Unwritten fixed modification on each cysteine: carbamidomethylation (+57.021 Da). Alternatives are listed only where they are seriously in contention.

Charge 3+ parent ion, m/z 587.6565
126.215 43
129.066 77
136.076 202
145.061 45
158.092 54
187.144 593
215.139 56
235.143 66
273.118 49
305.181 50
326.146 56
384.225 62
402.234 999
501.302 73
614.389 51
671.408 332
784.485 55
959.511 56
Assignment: AGNTVYVSGQIGIVPGTK - 90%
Chemical formula: C78H129N21O25; Monoisotopic mass: 1759.9468 Da; Precursor error: +0.5 ppm; Share of listed intensity explained: 70%; Backbone bonds with an ion: 7 of 17; Source protein: Uncharacterized protein (CHLRE_16g669650v5, A0A2K3CUA7)
Marked peaks: y4 (402.234), y7 (671.408), Imm-Y (136.076), b2 (129.066), y5 (501.302), y4-H2O (384.225), b4-H2O (326.146), y8 (784.485), y6 (614.389), y3 (305.181), int(GNT) (273.118), int(SG) (145.061)

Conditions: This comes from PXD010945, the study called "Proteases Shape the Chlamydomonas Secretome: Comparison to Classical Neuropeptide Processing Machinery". Taxonomy: Chlamydomonas reinhardtii. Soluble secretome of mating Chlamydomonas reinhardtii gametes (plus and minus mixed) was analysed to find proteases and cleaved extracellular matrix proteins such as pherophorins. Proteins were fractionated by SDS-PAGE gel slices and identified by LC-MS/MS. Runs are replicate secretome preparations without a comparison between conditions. Sample conditions: material: soluble secretome of mating gametes; extract: SDS-PAGE gel slice, tryptic digest. Digestion of the proteins employed trypsin. Tandem mass spectra were obtained on Orbitrap Fusion.